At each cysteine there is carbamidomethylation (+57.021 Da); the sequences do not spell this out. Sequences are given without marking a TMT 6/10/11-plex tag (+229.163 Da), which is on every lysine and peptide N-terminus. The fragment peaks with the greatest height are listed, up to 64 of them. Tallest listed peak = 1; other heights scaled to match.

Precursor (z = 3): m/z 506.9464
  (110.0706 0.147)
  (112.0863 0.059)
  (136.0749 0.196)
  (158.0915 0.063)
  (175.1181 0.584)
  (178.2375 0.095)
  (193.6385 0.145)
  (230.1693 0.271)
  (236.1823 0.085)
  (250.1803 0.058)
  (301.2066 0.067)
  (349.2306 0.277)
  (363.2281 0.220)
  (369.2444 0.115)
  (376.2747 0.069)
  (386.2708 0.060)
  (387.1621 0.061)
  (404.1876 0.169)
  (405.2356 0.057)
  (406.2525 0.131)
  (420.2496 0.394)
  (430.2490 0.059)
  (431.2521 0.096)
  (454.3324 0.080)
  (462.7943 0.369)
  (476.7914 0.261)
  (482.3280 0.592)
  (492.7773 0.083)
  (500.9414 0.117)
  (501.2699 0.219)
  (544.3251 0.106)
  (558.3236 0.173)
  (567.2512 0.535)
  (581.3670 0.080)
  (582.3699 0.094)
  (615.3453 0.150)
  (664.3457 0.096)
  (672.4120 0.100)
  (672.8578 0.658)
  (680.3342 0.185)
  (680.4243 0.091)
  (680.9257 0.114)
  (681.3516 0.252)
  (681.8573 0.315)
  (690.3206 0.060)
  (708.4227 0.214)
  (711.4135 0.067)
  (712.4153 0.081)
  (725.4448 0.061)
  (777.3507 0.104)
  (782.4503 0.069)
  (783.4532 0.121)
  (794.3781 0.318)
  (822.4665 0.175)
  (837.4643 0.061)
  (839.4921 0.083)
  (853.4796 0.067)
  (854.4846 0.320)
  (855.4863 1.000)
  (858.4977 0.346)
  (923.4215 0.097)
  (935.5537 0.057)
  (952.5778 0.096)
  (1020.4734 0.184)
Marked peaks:
175.12	y1
404.19	y3
567.25	y4
680.33	y5
794.38	y6
923.42	y7
1020.47	y8
386.27	b1
193.64	b1 2+
250.18	b2 2+
725.44	b4
363.23	b4 2+
839.49	b5
420.25	b5 2+
952.58	b6
476.79	b6 2+
558.32	b7 2+
615.35	b8 2+
672.86	b9 2+
158.09	y1-NH3
387.16	y3-NH3
777.35	y6-NH3
482.33	b2-NH3
708.42	b4-NH3
822.47	b5-NH3
935.55	b6-NH3
664.35	b9-NH3 2+
500.94	prec-H2O 3+
501.27	prec-NH3 3+
112.09	imm. R-NH3
136.07	imm. Y
230.17	whole tag
Possible identities:
1. RLPENLYNDR [very high]
Modified residues: only the fixed ones
Formula: C63[13C]4H108N19[15N]O20
Precursor error: +1.3 ppm
Matched intensity: 57%
Cleavages seen: 9 of 9
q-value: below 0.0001
Protein: Cytochrome b-c1 complex subunit 7 (UQCRB, A0ABI7YQP3)
Protein positions: 50-59
Species: Felis catus
Observed mass: 1517.817 Da
Stretches of unproven order: none

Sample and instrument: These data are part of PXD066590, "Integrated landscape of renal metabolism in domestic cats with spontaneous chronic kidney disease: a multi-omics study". Sample source (organism): Felis catus. Digestion: trypsin. Mass spectrometer used: Orbitrap Fusion Lumos.